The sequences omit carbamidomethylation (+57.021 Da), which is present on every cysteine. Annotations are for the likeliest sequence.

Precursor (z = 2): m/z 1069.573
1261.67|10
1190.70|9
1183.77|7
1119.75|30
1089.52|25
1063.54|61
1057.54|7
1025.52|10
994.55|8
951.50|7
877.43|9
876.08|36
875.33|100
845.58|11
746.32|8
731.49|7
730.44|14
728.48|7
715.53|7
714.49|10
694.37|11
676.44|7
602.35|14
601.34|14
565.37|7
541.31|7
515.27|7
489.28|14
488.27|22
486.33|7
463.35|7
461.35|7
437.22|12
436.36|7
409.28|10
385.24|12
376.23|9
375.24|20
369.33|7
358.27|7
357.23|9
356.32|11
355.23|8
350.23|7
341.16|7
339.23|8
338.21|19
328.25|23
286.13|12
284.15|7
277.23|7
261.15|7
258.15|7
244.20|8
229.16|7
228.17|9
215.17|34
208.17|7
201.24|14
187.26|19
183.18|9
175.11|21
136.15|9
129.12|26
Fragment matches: y2 at 261.15; y3 at 375.24; y4 at 488.27; y5 at 601.34; y6 at 714.49; y9 at 1089.52; y10 at 1190.70; b2 at 215.17; b3 at 328.25; y1-H2O at 129.12; y2-NH3 at 244.20; b7-H2O at 746.32; a2 at 187.26; a4 at 463.35; b8 or y7 at 877.43; y11 or b12 at 1261.67; imm(Y) at 136.15
First choice: TLIYADSLATPDYLLINNK
ID confidence: 0.99
Close rivals: nothing close
Monoisotopic mass: 2137.1307 Da
Explained intensity: 29%
Bond coverage: 9 of 18
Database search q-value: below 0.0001
Precursor neutral mass: 2137.131 Da

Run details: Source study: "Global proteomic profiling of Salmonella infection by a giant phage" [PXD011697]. Conditions of this sample: organism: Salmonella enterica serovar Typhimurium; material: cells; medium: M9CA medium with glucose. Digestion of the proteins employed trypsin. Acquired on Orbitrap Fusion Lumos. Low-resolution MS/MS; allow 0.5 m/z on fragment masses.